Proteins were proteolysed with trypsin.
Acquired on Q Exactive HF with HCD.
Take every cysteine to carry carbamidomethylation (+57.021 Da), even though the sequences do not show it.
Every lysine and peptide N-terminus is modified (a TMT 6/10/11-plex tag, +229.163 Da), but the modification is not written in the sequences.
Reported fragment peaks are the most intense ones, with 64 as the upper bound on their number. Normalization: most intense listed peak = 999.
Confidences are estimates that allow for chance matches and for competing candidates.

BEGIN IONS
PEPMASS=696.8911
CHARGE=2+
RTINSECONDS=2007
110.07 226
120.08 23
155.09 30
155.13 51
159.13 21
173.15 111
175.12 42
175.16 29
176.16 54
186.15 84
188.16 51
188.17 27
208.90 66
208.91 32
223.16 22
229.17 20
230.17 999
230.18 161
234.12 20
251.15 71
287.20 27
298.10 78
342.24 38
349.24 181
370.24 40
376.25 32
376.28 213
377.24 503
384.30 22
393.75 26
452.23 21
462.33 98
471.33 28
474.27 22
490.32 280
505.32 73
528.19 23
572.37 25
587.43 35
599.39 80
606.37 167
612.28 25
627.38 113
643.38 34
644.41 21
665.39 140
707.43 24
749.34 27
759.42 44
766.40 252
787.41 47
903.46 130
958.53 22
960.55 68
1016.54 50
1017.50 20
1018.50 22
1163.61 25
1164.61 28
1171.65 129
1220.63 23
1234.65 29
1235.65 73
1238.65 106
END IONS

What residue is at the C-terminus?
That is lysine (K).

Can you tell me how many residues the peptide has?
The peptide has 7 residues.

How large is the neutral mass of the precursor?
Neutral mass: 1391.768 Da; formula: (m/z − 1.00728) × 2.

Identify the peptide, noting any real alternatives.
FLHCTEK
Est. probability: 99%

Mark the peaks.
| m/z | ion |
|---|---|
| 110.07 | H immonium |
| 120.08 | F immonium |
| 223.16 | int LH-CO |
| 230.17 | whole tag |
| 251.15 | int LH |
| 298.10 | int HC |
| 349.24 | a1 |
| 376.28 | y1 |
| 377.24 | b1 |
| 452.23 | y5 2+ |
| 462.33 | a2 |
| 490.32 | b2 |
| 505.32 | y2 |
| 528.19 | int HCTE |
| 599.39 | a3 |
| 606.37 | y3 |
| 627.38 | b3 |
| 759.42 | a4 |
| 766.40 | y4 |
| 787.41 | b4 |
| 903.46 | y5 |
| 1016.54 | y6 |
| 1017.50 | b6 |
| 1018.50 | b6 iso1 |

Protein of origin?
U5 small nuclear ribonucleoprotein 200 kDa helicase (SNRNP200, O75643), residues 1589 to 1595.

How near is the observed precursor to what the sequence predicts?
Calculated m/z 696.8891 implies an error of +2.8 ppm.

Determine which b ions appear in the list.
b1, b2, b3, b4 and b6.

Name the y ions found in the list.
y1, y2, y3, y4, y5 and y6.